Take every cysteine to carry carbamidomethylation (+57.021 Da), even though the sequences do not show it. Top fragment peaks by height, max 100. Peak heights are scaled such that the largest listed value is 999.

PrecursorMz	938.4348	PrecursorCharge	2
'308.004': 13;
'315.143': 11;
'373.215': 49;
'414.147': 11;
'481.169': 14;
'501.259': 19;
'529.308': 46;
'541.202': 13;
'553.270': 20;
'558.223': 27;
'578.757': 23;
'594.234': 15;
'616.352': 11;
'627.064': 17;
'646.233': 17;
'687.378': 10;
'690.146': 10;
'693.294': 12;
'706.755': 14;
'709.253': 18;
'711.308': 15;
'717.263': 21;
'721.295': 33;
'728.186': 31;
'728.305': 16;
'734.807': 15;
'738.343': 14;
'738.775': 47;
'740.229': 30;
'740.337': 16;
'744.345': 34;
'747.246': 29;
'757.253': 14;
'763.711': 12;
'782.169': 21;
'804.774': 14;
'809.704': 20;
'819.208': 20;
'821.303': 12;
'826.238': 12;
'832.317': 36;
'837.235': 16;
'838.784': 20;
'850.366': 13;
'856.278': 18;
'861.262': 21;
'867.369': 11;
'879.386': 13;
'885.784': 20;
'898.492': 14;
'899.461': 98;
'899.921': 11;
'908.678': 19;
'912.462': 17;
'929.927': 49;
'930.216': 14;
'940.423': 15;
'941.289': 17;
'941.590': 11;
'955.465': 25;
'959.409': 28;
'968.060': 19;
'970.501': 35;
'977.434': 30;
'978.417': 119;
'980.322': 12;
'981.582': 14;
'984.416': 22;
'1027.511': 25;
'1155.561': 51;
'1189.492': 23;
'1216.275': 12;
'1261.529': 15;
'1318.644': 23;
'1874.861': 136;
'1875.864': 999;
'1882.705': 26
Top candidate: WQDQYGAGAPN(+0.98)ASGVPTR 0.98
Theoretical neutral mass: 1874.8547 Da | Mass error: +0.2 ppm | Intensity explained: 55% | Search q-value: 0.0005 | Precursor neutral mass: 1874.855 Da | Residues whose order the peaks leave open: W1-Q2, D3-Q4, G6-A7, P10-N11, G14-V15, P16-R18
Interpreted peaks: 315.143 is b2+, 373.215 is y3+, 529.308 is y5+, 541.202 is b4-NH3+, 558.223 is b4+, 616.352 is y6+, 687.378 is y7+, 693.294 is a5+, 721.295 is b5+, 832.317 is b7-NH3+, 899.461 is y9+, 929.927 is parent-NH3++, 959.409 is b9-H2O+, 970.501 is y10+, 1027.511 is y11+, 1155.561 is y13+, 1189.492 is b11+, 1318.644 is y14+, 1875.864 is parent+

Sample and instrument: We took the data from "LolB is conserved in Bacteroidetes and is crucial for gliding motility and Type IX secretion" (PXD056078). Sample: Flavobacterium johnsoniae. Proteins were subjected to digestion with trypsin. MS used: timsTOF Pro.